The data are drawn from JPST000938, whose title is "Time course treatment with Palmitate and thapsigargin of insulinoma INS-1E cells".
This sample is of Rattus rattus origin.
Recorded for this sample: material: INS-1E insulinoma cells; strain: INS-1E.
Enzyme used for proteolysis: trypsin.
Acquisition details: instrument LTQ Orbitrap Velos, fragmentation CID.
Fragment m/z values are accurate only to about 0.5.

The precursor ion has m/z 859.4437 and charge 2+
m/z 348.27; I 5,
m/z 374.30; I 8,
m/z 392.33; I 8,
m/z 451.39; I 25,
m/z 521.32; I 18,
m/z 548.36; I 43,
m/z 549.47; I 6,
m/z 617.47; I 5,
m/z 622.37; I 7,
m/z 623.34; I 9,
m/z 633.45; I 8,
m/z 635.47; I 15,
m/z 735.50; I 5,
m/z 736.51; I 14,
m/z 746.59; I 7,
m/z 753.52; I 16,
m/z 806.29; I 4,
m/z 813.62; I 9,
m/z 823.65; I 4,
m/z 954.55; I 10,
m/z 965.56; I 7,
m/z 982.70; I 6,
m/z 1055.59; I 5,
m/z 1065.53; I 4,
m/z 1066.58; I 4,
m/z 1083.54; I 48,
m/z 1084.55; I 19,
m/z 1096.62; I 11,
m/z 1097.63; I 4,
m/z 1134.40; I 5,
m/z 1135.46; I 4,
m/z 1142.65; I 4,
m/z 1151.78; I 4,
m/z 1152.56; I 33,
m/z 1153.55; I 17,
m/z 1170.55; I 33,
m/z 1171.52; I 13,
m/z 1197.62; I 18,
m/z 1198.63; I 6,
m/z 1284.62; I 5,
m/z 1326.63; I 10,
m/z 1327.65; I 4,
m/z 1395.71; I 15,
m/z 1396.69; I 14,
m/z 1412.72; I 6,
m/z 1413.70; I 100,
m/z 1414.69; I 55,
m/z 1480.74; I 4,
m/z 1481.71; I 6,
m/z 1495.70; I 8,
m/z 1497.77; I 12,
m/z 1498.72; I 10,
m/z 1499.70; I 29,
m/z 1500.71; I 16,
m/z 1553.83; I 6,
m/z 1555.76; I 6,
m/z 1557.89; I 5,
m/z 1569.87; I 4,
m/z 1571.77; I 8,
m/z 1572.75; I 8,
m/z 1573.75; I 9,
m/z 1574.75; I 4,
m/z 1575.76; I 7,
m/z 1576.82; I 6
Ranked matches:
* [+304.2054]-SETNW[+31.9898]ESPK[+304.2054], 90%
Chemical formula: C60[13C]14H116N18[15N]2O26; Monoisotopic mass: 1716.8780 Da; Error: -3.0 ppm; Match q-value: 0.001; Protein match: Protein LYRIC (Mtdh, Q9Z1W6); Protein positions: 561-569; Residues the ladder does not order: none
Peak annotations: 1083.54 (b6) | 548.36 (y2) | 1170.55 (b7) | 1152.56 (b7-H2O) | 451.39 (y1) | 1084.55 (b6 isotope) | 1197.62 (y7) | 521.32 (b2) | 635.47 (y3) | 736.51 (b4) | 1171.52 (b7 isotope) | 1096.62 (y6) | 954.55 (b5) | 1326.63 (y8) | 392.33 (b1) | 746.59 (y4-H2O) | 965.56 (y5-NH3) | 622.37 (b3) | 549.47 (y2 isotope) | 1198.63 (y7 isotope) | 982.70 (y5) | 1055.59 (a6) | 617.47 (y3-H2O) | 1097.63 (y6 isotope) | 1142.65 (a7) | 1065.53 (b6-H2O) | 1327.65 (y8 isotope)